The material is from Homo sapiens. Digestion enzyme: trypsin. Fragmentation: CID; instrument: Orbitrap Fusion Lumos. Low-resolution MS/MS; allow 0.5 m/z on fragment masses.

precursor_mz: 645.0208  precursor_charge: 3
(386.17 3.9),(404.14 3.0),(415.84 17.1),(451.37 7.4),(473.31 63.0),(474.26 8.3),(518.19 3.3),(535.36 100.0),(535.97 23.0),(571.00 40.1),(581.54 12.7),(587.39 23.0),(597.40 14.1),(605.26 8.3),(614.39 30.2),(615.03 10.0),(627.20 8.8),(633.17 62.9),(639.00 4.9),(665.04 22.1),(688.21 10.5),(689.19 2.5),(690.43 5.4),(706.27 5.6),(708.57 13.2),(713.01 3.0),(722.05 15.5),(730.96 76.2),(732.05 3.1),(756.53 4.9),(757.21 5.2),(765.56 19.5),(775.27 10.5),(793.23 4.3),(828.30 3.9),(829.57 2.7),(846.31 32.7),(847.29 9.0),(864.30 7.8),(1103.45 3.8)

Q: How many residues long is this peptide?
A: Length: 14 residues.

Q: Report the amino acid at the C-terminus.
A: K = lysine.

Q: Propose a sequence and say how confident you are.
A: (+42.01)-MTENSTSAPAAK(+229.16)PK(+229.16) - 0.99

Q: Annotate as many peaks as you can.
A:
535.36	y6++
730.96	b12++
473.31	y2
571.00	y7++
846.31	b8-H2O
614.39	y8++
587.39	y13+++ or b5-H2O
665.04	y9++
765.56	y11++
415.84	y3++
722.05	b12-H2O++
708.57	y10++
688.21	b6-H2O
775.27	b7-H2O
847.29	b8-H2O isotope
605.26	b5
474.26	y2 isotope
864.30	b8
451.37	y4++
706.27	b6
639.00	parent-H2O+++
756.53	y11-H2O++
793.23	b7
386.17	b3-H2O
1103.45	b11
518.19	b4
404.14	b3

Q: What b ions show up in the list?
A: b3, b4, b5, b6, b7, b8, b11 and b12.

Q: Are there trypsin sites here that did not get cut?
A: Missed cleavages: none.

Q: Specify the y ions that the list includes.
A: y2, y3, y4, y6, y7, y8, y9, y10 and y11.

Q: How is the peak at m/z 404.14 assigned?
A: m/z 404.14 represents b3, namely the first 3 residues (MTE), charge 1+.